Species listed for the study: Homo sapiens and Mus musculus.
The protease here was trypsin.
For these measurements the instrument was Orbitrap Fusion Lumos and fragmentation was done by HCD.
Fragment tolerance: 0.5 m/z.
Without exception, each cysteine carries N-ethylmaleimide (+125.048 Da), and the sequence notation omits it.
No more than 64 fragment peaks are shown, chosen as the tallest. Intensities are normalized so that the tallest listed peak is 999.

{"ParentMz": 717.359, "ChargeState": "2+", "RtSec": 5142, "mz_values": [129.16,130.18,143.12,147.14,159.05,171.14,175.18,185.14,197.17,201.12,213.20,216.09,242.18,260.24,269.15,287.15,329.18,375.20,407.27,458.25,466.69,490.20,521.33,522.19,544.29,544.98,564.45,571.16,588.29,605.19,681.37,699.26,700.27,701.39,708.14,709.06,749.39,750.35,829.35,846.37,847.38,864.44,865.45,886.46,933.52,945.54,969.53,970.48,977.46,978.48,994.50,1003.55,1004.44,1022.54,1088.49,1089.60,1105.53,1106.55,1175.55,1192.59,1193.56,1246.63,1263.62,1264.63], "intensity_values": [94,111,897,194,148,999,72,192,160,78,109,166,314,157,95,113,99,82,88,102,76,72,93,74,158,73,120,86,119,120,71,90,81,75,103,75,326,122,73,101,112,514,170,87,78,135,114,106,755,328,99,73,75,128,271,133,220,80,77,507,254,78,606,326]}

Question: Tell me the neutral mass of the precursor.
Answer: Using (m/z − 1.00728) × 2, the mass is 1432.703 Da.

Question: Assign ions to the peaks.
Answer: y1 +K (147.14), y2 +L (260.24), y3 +F (407.27), y4 +N (521.33), y5 +C (749.39), y6 +D (864.44), y7 +L (977.46), y8 +Q (1105.53), y9 +S (1192.59), y10 +A (1263.62), b2 +AV (171.14), b3 +A (242.18), b4 +S (329.18), y1-18 (129.16), y1-17 (130.18), y6-18 (846.37), y6-17 (847.38), y8-17 (1088.49), y9-17 (1175.55), y10-17 (1246.63), a2 (143.12), y5+i (750.35), y6+i (865.45), y7+i (978.48), y8-17+i (1089.60), y8+i (1106.55), y9+i (1193.56), y10+i (1264.63)

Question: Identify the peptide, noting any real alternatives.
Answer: AVASQLDCNFLK
Confidence in the match: secure, 99%
Other candidates: nothing close

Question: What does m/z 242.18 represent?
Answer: The signal at m/z 242.18 corresponds to b3, namely the first 3 residues (AVA), charge 1+.

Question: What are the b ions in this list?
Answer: b2, b3 and b4.

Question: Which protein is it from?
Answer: 26S proteasome regulatory subunit 10B (PSMC6, P62333, Homo sapiens), residues 186 to 197.

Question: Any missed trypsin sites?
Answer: No missed cleavages.